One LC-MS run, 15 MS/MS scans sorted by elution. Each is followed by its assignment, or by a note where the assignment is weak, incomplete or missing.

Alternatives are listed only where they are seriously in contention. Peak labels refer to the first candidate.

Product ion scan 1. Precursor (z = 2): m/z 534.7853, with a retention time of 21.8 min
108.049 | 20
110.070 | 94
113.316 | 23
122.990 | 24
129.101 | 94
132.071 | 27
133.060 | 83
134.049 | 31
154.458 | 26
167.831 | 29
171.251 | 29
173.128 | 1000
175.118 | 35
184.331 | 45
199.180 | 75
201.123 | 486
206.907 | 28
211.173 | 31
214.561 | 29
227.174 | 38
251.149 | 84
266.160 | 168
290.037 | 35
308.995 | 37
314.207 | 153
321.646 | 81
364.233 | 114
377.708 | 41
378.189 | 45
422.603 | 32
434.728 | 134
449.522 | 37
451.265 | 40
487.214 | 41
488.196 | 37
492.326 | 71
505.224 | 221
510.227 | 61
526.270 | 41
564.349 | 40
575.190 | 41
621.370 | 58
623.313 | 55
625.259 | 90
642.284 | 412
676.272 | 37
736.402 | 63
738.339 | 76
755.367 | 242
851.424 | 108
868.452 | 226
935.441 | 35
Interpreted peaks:
133.060: y(1)
505.224: y(4)
642.284: y(5)
321.646: y(5)++
755.367: y(6)
378.189: y(6)++
868.452: y(7)
434.728: y(7)++
201.123: b(2)
314.207: b(3)
564.349: b(5)
487.214: y(4)-H2O
488.196: y(4)-NH3
625.259: y(5)-NH3
738.339: y(6)-NH3
851.424: y(7)-NH3
173.128: a(2)
526.270: prec-NH3++
199.180: internal IL-CO
227.174: internal IL
251.149: internal LH
266.160: internal HK
364.233: internal LLH
492.326: internal LLHK
510.227: internal HKED
110.070: imm H
Match: SILLHKEDN 99%
Mass error: -4.7 ppm | Intensity explained: 81% | Backbone bonds with an ion: 5 of 8 | Precursor neutral mass: 1067.556 Da

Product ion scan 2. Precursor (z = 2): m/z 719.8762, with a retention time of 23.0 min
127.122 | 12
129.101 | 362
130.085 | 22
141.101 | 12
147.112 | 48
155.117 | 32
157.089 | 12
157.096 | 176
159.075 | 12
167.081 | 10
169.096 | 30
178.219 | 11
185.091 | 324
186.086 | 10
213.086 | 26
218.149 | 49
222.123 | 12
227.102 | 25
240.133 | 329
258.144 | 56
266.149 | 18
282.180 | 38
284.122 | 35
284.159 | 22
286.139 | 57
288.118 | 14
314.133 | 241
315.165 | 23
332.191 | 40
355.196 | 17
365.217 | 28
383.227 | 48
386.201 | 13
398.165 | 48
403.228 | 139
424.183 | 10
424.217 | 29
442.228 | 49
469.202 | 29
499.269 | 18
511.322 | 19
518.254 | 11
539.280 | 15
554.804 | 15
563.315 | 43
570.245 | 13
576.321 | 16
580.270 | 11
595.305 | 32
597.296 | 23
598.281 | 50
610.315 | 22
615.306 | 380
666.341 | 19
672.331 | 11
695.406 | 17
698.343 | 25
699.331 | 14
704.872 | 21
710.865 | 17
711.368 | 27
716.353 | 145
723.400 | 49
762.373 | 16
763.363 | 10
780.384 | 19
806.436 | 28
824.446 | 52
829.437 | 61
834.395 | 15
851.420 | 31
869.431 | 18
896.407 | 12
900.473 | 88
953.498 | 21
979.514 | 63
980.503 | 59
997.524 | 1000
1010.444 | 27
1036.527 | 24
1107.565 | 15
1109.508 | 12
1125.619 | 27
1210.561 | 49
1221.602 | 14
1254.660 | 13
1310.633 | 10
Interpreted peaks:
147.112: y(1)
218.149: y(2)
332.191: y(3)
403.228: y(4)
518.254: y(5)
615.306: y(6)
716.353: y(7)
829.437: y(8)
900.473: y(9)
997.524: y(10)
499.269: y(10)++
1125.619: y(11)
563.315: y(11)++
1254.660: y(12)
185.091: b(2)
314.133: b(3)
442.228: b(4)
539.280: b(5)
610.315: b(6)
723.400: b(7)
824.446: b(8)
1036.527: b(10)
1107.565: b(11)
1221.602: b(12)
129.101: y(1)-H2O
130.085: y(1)-NH3
315.165: y(3)-NH3
386.201: y(4)-NH3
597.296: y(6)-H2O
598.281: y(6)-NH3
698.343: y(7)-H2O
699.331: y(7)-NH3
979.514: y(10)-H2O
980.503: y(10)-NH3
554.804: y(11)-NH3++
167.081: b(2)-H2O
424.217: b(4)-H2O
806.436: b(8)-H2O
157.096: a(2)
286.139: a(3)
695.406: a(7)
710.865: prec-H2O++
711.368: prec-NH3++
141.101: internal PA-CO
169.096: internal PA
186.086: internal AN
213.086: internal PD
240.133: internal EK-H2O
258.144: internal EK
282.180: internal PAL
284.122: internal PDA
355.196: internal EKP
383.227: internal PALT
398.165: internal PDAN
469.202: internal PDANA
595.305: internal PALTPD
Match: [Delta:H(2)C(2)]-SAEKPALTPDANAK 85%
Mass error: -5.9 ppm | Intensity explained: 89% | Backbone bonds with an ion: 12 of 13 | Precursor neutral mass: 1437.738 Da

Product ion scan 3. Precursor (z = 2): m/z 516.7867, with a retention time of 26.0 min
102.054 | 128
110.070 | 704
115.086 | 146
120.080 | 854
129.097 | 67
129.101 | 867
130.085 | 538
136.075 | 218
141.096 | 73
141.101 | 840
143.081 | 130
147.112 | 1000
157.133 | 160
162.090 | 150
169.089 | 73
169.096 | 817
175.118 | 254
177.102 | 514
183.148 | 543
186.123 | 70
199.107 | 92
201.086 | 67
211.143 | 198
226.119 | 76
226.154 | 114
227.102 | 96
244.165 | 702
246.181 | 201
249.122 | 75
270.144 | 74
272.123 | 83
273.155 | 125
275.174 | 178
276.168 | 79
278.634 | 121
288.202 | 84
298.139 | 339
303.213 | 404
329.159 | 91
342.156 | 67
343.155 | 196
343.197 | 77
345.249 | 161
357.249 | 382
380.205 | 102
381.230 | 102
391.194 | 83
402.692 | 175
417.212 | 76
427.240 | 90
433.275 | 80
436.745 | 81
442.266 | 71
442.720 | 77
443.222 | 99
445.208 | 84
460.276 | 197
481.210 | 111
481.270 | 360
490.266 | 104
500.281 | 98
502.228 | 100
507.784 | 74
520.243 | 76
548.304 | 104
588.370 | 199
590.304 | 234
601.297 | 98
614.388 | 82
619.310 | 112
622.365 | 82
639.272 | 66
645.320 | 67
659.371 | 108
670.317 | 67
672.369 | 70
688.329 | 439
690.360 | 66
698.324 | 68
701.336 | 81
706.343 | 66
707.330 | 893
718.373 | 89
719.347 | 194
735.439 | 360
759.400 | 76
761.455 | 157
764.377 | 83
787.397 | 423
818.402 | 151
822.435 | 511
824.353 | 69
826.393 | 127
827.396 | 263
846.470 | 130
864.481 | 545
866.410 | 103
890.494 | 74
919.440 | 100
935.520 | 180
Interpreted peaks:
147.112: y(1)
246.181: y(2)
345.249: y(3)
460.276: y(4)
588.370: y(5)
735.439: y(6)
864.481: y(7)
935.520: y(8)
169.096: b(2)
298.139: b(3)
445.208: b(4)
688.329: b(6)
787.397: b(7)
129.101: y(1)-H2O
130.085: y(1)-NH3
442.266: y(4)-H2O
846.470: y(7)-H2O
670.317: b(6)-H2O
141.101: a(2)
270.144: a(3)
417.212: a(4)
759.400: a(7)
507.784: prec-H2O++
343.197: internal KDV
391.194: internal FKD
490.266: internal FKDV
520.243: internal EFKD
102.054: imm E
120.080: imm F
Match: [Delta:H(2)C(2)]-AAEFKDVVK 80%
Precursor neutral mass: 1031.559 Da

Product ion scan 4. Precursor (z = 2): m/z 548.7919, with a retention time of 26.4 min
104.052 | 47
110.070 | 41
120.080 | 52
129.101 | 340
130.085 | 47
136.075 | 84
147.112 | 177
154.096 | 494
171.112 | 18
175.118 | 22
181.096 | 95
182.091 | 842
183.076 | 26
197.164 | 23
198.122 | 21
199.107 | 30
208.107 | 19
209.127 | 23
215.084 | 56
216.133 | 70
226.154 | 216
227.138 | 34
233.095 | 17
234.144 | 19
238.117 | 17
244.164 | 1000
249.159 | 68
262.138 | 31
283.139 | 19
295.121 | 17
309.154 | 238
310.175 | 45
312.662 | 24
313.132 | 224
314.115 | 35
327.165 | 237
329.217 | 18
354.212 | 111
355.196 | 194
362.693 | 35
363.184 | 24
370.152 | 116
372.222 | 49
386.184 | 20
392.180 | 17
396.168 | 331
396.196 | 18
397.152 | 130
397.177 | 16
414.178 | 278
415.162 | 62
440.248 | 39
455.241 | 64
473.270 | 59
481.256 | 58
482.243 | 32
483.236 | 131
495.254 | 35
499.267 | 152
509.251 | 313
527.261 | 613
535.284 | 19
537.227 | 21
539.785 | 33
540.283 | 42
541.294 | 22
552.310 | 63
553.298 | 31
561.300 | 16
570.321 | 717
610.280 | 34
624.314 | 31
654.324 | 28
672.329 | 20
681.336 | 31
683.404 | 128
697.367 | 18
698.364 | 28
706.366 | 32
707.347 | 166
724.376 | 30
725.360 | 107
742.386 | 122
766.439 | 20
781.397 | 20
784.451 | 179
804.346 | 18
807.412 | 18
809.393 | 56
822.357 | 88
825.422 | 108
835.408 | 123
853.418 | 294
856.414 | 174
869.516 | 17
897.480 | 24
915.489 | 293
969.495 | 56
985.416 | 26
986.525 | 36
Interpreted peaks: nothing assigned
Match: not identified
Precursor neutral mass: 1095.569 Da

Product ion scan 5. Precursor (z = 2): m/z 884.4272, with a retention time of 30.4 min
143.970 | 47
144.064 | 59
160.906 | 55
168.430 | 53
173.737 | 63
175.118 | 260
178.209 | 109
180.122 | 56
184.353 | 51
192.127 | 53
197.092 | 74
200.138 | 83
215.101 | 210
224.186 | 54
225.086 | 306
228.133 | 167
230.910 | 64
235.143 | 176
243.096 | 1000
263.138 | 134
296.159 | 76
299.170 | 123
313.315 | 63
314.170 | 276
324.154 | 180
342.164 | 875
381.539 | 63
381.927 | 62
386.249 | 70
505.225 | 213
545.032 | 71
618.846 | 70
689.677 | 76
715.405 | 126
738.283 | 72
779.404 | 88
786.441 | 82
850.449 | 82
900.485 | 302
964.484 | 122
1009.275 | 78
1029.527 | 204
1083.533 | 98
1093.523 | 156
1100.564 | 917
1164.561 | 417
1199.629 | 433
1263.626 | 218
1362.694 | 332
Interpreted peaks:
175.118: y(1)
779.404: y(6)
964.484: y(8)
1093.523: y(9)
1164.561: y(10)
1263.626: y(11)
243.096: b(2)
342.164: b(3)
505.225: b(4)
386.249: y(3)-CH4SO
715.405: y(6)-CH4SO
786.441: y(7)-CH4SO
900.485: y(8)-CH4SO
1029.527: y(9)-CH4SO
1100.564: y(10)-CH4SO
1199.629: y(11)-CH4SO
1362.694: y(12)-CH4SO
225.086: b(2)-H2O
324.154: b(3)-H2O
144.064: a(1)
215.101: a(2)
314.170: a(3)
235.143: internal VY-CO
263.138: internal VY
Match: [Acetyl]-EAVYVAENASLEM[Oxidation]KR 75%
Precursor neutral mass: 1766.840 Da

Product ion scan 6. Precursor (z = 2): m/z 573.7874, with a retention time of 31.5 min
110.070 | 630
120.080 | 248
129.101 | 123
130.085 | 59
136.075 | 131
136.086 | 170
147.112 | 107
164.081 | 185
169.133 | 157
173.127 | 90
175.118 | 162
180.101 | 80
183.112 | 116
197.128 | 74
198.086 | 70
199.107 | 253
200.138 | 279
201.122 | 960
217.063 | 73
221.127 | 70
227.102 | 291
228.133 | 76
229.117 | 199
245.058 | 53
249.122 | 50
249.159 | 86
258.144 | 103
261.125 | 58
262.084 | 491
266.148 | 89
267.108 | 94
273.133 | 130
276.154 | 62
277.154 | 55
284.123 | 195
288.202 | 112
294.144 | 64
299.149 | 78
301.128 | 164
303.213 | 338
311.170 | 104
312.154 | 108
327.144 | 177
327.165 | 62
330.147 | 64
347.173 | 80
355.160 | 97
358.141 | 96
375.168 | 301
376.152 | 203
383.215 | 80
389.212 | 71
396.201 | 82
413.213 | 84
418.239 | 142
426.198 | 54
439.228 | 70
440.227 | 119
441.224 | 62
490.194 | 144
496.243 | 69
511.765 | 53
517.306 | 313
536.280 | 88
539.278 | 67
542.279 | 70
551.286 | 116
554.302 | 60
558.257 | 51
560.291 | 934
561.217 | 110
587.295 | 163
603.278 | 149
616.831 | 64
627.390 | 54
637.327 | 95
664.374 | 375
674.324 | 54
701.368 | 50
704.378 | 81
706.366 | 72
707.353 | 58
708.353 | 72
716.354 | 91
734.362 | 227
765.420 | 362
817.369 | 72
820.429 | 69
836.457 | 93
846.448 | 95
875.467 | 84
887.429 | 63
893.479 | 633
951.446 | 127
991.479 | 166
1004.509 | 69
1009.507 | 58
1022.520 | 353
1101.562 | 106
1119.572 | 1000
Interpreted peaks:
147.112: y(1)
276.154: y(2)
413.213: y(3)
707.353: y(5)
820.429: y(6)
164.081: b(1)
327.144: b(2)
440.227: b(3)
587.295: b(4)
734.362: b(5)
129.101: y(1)-H2O
130.085: y(1)-NH3
258.144: y(2)-H2O
716.354: b(5)-H2O
136.086: a(1)
299.149: a(2)
706.366: a(5)
110.070: imm H
120.080: imm F
136.075: imm Y
Match: [Delta:H(2)C(2)]-HYLFFHEK 55%
Precursor neutral mass: 1145.560 Da

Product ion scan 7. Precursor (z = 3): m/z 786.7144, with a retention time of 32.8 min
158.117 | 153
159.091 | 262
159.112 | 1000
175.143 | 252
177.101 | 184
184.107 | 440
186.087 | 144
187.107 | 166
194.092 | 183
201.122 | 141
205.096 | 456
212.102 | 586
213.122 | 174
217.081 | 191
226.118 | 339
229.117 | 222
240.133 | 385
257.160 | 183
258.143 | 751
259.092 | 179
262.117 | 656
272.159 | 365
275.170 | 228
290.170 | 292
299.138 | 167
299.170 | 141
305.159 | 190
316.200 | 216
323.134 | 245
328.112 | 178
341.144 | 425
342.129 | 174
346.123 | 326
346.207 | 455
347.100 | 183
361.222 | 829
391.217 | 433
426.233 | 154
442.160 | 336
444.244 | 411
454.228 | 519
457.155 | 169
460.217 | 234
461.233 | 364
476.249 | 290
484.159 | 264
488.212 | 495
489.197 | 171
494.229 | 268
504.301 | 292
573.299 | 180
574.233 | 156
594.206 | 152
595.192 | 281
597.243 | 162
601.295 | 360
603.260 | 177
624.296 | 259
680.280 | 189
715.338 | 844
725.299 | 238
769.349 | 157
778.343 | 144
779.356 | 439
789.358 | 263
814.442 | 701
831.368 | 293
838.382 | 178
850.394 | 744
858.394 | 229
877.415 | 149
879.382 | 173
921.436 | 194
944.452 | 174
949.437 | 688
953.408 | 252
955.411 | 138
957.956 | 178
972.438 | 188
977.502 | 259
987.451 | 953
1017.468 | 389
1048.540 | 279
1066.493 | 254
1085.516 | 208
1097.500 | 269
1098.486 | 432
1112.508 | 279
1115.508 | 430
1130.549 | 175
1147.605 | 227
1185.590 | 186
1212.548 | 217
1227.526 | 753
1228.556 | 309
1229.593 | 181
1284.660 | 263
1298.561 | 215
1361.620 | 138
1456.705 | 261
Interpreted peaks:
290.170: y(2)
391.217: y(3)
504.301: y(4)
779.356: y(6)
850.394: y(7)
987.451: y(8)
494.229: y(8)++
1115.508: y(9)
1456.705: y(12)
957.956: y(16)++
187.107: b(2)
444.244: b(4)
789.358: b(7)
1017.468: b(9)
1130.549: b(10)
272.159: y(2)-H2O
1097.500: y(9)-H2O
1098.486: y(9)-NH3
949.437: y(16)-NH3++
426.233: b(4)-H2O
159.112: a(2)
328.112: internal ESE-H2O
346.123: internal ESE
347.100: internal AC[Carbamidomethyl]D
484.159: internal HAC[Carbamidomethyl]D
Match: SVKESEEIDLIQHAC[Carbamidomethyl]DITE[Methyl]K 90%
Mass error: -8.8 ppm | Intensity explained: 31% | Backbone bonds with an ion: 13 of 19 | Precursor neutral mass: 2357.121 Da

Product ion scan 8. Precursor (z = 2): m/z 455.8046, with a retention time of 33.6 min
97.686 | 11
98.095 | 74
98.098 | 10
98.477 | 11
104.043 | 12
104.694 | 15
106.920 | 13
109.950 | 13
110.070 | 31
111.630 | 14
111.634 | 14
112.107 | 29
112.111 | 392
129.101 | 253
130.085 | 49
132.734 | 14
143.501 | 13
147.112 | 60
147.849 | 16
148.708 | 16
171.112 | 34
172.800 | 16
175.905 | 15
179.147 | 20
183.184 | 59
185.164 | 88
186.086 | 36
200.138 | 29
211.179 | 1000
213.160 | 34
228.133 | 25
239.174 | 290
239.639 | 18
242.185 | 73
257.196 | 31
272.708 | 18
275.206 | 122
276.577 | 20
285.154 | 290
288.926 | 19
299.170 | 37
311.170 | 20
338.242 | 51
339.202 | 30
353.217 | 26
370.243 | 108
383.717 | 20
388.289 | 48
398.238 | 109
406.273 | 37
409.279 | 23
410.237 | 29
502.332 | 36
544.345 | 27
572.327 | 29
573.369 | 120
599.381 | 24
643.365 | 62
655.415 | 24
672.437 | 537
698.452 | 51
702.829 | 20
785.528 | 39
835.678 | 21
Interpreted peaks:
147.112: y(1)
275.206: y(2)
388.289: y(3)
502.332: y(4)
573.369: y(5)
672.437: y(6)
785.528: y(7)
239.174: b(2)
338.242: b(3)
409.279: b(4)
129.101: y(1)-H2O
130.085: y(1)-NH3
257.196: y(2)-H2O
655.415: y(6)-NH3
98.095: a(1)
211.179: a(2)
171.112: internal VA
185.164: internal IV-CO
186.086: internal AN
200.138: internal NL-CO
213.160: internal IV
228.133: internal NL
242.185: internal LK
285.154: internal VAN
299.170: internal ANL
398.238: internal IVAN
Match: [Delta:H(2)C(2)]-VIVANLKK 80%
Precursor neutral mass: 909.595 Da

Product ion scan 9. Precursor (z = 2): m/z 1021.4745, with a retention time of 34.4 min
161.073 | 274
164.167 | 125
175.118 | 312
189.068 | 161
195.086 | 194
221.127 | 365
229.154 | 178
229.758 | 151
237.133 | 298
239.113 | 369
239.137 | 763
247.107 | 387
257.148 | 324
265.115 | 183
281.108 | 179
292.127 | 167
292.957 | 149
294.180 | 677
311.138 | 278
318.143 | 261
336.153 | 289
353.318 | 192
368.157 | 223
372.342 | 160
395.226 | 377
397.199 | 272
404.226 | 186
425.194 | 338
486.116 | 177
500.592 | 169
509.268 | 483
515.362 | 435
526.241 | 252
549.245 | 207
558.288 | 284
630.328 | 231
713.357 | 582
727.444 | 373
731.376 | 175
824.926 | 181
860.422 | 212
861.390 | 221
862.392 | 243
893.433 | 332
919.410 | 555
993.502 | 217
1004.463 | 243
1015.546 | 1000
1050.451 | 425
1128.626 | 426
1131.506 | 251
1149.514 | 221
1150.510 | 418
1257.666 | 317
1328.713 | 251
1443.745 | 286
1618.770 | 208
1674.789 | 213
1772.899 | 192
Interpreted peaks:
294.180: y(2)
395.226: y(3)
558.288: y(4)
893.433: y(7)
189.068: b(2)
425.194: b(4)
526.241: b(5)
161.073: a(2)
397.199: a(4)
Match: GMVHTTAGYMVYTAYTFK with an M+1 precursor 85%
Intensity explained: 17% | Backbone bonds with an ion: 7 of 17 | Precursor neutral mass: 2040.934 Da (M+1 peak)

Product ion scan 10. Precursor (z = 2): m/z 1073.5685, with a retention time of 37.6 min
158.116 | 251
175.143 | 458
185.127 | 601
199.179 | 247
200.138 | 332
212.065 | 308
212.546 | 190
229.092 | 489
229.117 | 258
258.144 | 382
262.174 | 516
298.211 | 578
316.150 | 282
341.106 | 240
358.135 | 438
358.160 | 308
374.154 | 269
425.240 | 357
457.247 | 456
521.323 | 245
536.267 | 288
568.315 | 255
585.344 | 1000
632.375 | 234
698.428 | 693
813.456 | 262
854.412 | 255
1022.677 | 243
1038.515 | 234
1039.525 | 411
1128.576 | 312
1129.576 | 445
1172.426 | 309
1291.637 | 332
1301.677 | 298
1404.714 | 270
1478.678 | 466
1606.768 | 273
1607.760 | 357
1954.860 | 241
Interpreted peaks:
585.344: y(5)
698.428: y(6)
813.456: y(7)
1128.576: y(9)
1291.637: y(10)
1404.714: y(11)
1606.768: y(13)
185.127: b(2)
298.211: b(3)
568.315: y(5)-NH3
316.150: internal SDL
358.160: internal EDI
1129.576: y(9) isotope
1607.760: y(13) isotope
Match: IALIQSDLYWEDIPANRK with an M+1 precursor 99%
Intensity explained: 41% | Backbone bonds with an ion: 9 of 17 | Precursor neutral mass: 2145.122 Da (M+1 peak)

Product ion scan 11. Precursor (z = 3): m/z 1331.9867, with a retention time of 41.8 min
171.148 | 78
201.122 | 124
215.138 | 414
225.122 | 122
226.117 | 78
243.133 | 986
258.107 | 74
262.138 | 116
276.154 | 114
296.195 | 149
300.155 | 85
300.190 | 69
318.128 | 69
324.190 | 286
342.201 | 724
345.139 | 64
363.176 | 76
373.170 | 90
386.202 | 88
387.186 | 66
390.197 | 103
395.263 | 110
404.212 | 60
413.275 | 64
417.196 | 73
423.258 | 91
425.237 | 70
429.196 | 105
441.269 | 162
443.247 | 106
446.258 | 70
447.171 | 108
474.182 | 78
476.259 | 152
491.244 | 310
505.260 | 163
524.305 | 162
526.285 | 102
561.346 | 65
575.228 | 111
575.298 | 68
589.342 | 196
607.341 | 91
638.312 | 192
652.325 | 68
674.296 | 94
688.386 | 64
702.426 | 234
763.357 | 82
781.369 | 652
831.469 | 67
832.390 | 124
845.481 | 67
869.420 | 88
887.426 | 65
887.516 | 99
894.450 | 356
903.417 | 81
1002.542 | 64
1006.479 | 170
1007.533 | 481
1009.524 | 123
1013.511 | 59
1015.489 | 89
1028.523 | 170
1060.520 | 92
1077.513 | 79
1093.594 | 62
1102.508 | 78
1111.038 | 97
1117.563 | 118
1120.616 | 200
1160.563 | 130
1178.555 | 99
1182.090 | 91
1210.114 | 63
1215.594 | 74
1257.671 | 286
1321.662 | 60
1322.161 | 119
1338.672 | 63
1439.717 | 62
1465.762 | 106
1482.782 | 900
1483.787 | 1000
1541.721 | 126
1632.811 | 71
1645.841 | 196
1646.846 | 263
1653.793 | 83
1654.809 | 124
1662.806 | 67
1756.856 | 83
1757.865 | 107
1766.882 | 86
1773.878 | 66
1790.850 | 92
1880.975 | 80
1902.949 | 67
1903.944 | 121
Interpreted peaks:
446.258: y(4)
575.298: y(5)
688.386: y(6)
887.516: y(8)
1002.542: y(9)
1117.563: y(10)
1790.850: y(16)
1903.944: y(17)
832.390: b(7)
903.417: b(8)
1102.508: b(10)
1215.594: b(11)
1773.878: b(33)++
201.122: y(2)-NH3
300.190: y(3)-NH3
887.426: y(16)-NH3++
Match: DM[Oxidation]KQEALAQALGTSQQTISAIENSETIDDAKLEEVAK with an M+2 precursor 90%
Intensity explained: 9% | Backbone bonds with an ion: 12 of 36 | Precursor neutral mass: 3992.938 Da (M+2 peak)

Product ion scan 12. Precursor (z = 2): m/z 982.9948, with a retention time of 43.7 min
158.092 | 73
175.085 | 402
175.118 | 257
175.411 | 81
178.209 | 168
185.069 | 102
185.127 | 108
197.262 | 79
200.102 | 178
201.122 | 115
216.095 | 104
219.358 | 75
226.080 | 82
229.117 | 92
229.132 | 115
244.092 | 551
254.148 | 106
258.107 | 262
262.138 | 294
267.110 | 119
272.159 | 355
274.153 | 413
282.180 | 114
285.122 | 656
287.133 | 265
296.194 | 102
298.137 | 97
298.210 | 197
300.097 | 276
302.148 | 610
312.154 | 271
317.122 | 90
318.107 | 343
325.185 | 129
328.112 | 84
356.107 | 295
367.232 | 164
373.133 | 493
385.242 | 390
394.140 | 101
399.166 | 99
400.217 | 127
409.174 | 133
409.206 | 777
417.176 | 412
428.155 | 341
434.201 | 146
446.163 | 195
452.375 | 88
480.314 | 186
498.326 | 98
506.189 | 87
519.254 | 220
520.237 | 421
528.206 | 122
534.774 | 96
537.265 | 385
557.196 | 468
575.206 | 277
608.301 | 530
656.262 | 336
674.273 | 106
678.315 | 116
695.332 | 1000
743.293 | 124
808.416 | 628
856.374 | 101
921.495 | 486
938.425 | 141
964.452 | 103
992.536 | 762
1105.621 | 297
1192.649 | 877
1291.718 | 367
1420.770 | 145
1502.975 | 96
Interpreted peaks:
262.138: y(2)
409.206: y(3)
537.265: y(4)
608.301: y(5)
695.332: y(6)
808.416: y(7)
921.495: y(8)
992.536: y(9)
1105.621: y(10)
1192.649: y(11)
1291.718: y(12)
1420.770: y(13)
302.148: b(2)
417.176: b(3)
674.273: b(5)
519.254: y(4)-H2O
520.237: y(4)-NH3
399.166: b(3)-H2O
528.206: b(4)-NH3
656.262: b(5)-H2O
274.153: a(2)
185.127: internal IA
200.102: internal AQ
201.122: internal SI
216.095: internal DQ-CO
229.117: internal EV
244.092: internal DQ
254.148: internal SIA-H2O
258.107: internal QE
272.159: internal SIA
287.133: internal SAQ
298.210: internal IAL
318.107: internal W[Oxidation]D
373.133: internal DQE
385.242: internal SIAL
400.217: internal LSAQ
434.201: internal SAQF
446.163: internal W[Oxidation]DQ
575.206: internal W[Oxidation]DQE
Match: VW[Oxidation]DQEVSIALLSAQFDK 75%
Precursor neutral mass: 1963.975 Da

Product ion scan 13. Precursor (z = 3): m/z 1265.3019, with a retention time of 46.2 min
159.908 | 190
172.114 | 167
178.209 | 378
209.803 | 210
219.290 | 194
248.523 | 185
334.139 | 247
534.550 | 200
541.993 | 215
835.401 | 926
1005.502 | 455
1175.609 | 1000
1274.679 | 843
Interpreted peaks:
835.401: y(8)
1005.502: y(10)
1175.609: y(12)
1274.679: y(13)
334.139: b(3)
Match: FGELNEFAQHKEFPVFNAAELVVGIAVPGAGNYTR with an M+2 precursor 35%; or FGELN[Deamidated]EFAQHKEFPVFNAAELVVGIAVPGAGNYTR with an M+1 precursor 10%; or FGELNEFAQHKEFPVFN[Deamidated]AAELVVGIAVPGAGNYTR with an M+1 precursor 10%
Precursor neutral mass: 3792.884 Da (M+2 peak)

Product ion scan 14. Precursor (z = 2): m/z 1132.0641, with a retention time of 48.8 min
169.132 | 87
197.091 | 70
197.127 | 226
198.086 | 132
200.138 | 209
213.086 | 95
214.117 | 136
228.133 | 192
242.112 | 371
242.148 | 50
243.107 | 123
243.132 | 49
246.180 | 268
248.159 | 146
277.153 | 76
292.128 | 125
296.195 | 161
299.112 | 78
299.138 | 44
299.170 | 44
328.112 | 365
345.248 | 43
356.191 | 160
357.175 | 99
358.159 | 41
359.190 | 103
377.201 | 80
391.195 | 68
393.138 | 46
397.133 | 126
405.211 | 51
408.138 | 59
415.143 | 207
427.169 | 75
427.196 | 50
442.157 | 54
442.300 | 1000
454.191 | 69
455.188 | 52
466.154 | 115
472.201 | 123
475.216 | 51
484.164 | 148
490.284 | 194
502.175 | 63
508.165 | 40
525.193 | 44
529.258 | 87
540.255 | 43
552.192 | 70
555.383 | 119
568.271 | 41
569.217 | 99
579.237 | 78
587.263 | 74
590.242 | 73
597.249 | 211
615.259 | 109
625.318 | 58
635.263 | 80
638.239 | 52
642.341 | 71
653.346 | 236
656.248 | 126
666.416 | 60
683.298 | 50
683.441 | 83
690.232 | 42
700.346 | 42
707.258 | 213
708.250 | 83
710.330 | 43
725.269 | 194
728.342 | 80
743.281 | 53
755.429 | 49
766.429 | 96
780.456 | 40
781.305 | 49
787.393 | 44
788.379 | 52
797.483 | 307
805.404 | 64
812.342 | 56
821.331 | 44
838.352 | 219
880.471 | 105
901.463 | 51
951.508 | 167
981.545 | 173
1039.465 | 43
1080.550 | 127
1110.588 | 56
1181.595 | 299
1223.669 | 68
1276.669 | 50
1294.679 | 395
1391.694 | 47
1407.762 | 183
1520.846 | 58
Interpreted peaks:
248.159: y(2)
377.201: y(3)
490.284: y(4)
653.346: y(5)
766.429: y(6)
880.471: y(7)
951.508: y(8)
1080.550: y(9)
1181.595: y(10)
1294.679: y(11)
1407.762: y(12)
1520.846: y(13)
242.112: b(2)
454.191: b(4)
569.217: b(5)
656.248: b(6)
743.281: b(7)
359.190: y(3)-H2O
1276.669: y(11)-H2O
552.192: b(5)-NH3
638.239: b(6)-H2O
725.269: b(7)-H2O
838.352: b(8)-H2O
214.117: a(2)
299.170: internal ANL
328.112: internal PDD
391.195: internal NLY
415.143: internal PDDS
442.157: internal NPDD
502.175: internal PDDSS
615.259: internal PDDSSL
Match: [Delta:H(2)C(2)]-TNPDDSSLILTEANLYLETK 85%
Mass error: -5.8 ppm | Intensity explained: 39% | Backbone bonds with an ion: 16 of 19 | Precursor neutral mass: 2262.114 Da

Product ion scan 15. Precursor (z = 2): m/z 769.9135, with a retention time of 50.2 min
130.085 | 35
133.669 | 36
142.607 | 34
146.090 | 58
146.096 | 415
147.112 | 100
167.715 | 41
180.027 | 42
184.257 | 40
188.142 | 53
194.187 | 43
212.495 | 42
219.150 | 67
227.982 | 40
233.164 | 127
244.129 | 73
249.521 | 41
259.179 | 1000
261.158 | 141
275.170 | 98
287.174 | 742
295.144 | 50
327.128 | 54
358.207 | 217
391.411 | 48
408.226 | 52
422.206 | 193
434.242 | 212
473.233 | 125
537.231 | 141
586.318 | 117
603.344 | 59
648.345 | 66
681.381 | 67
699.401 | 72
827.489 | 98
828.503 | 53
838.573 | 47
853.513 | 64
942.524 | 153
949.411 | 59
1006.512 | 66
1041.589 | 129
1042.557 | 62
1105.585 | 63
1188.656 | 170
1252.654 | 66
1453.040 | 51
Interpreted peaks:
147.112: y(1)
275.170: y(3)
422.206: y(4)
537.231: y(5)
1006.512: y(9)
1105.585: y(10)
1252.654: y(11)
287.174: b(2)
434.242: b(3)
130.085: y(1)-NH3
358.207: y(4)-CH4SO
473.233: y(5)-CH4SO
586.318: y(6)-CH4SO
699.401: y(7)-CH4SO
827.489: y(8)-CH4SO
942.524: y(9)-CH4SO
1041.589: y(10)-CH4SO
1188.656: y(11)-CH4SO
259.179: a(2)
244.129: internal DK
295.144: internal FF
Match: [Delta:H(2)C(2)]-LFFVDKLIDM[Oxidation]GAK 85%
Mass error: -5.8 ppm | Intensity explained: 67% | Backbone bonds with an ion: 7 of 12 | Precursor neutral mass: 1537.812 Da

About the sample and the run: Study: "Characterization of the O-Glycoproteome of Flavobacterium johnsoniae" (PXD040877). The analysed material came from Flavobacterium johnsoniae UW101. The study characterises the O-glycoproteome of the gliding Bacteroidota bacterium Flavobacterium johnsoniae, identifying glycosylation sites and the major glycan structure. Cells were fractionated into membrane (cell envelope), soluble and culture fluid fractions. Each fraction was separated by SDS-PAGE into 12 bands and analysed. The sample: strain: UW101; material: soluble fraction; extract: SDS-PAGE gel bands, trypsin digest. The proteins had been digested by trypsin. For these measurements the instrument was Orbitrap Fusion Lumos.